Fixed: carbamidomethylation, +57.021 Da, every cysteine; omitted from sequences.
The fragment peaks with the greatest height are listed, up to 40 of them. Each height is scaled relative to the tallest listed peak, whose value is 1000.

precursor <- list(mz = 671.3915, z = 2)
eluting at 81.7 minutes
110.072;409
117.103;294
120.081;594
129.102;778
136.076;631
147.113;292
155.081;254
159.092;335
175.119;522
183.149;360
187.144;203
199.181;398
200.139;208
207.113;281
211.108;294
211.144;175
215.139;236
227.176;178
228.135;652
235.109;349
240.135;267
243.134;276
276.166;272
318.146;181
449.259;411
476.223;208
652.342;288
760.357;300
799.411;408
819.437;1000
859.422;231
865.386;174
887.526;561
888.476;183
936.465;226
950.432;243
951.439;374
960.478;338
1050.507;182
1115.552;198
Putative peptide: LLNNPAAVTSLTK (prob. 90%)
PTMs: none | Formula: C59H104N16O19 | Error: +1.6 ppm | Share of listed intensity explained: 16% | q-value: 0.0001
Labelled peaks:
  129.102 y1-H2O+
  147.113 y1+
  199.181 a2+
  227.176 b2+
  887.526 y9+

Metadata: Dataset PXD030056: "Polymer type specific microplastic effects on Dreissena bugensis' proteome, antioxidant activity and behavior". Taxonomy: Dreissena rostriformis bugensis. Sample conditions: material: digestive gland. Protease for the digest: trypsin. Tandem mass spectra were obtained on Q Exactive HF-X.